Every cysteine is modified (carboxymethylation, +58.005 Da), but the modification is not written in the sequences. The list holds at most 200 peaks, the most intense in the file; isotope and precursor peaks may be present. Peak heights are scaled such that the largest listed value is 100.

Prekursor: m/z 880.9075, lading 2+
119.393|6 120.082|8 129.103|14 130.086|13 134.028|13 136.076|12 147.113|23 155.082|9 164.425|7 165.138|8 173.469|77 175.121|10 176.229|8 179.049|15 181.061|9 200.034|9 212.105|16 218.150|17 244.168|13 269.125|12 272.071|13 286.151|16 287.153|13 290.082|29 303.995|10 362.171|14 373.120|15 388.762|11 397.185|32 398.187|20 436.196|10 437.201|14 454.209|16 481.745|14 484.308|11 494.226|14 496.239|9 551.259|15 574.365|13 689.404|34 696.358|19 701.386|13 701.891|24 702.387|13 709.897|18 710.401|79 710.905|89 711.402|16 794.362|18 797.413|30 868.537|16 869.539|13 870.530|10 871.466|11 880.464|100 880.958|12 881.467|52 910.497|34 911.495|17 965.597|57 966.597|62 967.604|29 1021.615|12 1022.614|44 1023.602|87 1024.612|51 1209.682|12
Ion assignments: 147.11: y1 +K, 696.36: y6, 797.41: y7 +T, 910.50: y8 +L, 1209.68: y11 +SVI, 290.08: b2 +CQ, 129.10: y1-H2O, 130.09: y1-NH3, 272.07: b2-H2O, 373.12: b3-H2O, 134.03: a1, 136.08: imm Y, 911.50: y8 M+1
Rank 1: CQTCSVILTGEYISK
Match confidence: 90%
Modified residues: only the fixed ones
Formula: C74H121N17O28S2
Calculated monoisotopic mass: 1759.8008 Da
Precursor mass error: -0.2 ppm
Matched intensity: 16%
Backbone bonds with an ion: 6 of 14
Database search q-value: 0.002
Organism: Homo sapiens
Measured neutral mass: 1759.800 Da

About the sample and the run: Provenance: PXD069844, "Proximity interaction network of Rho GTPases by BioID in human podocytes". Organism of origin: Homo sapiens. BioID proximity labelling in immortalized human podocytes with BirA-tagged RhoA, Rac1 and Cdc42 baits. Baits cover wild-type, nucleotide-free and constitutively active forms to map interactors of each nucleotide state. Conditions of this sample: material: immortalized podocytes, streptavidin pulldown; treatment: BioID bait Rac1; genotype: wild type. The peptides result from digestion with trypsin. Measurements were performed with Orbitrap Fusion as the instrument.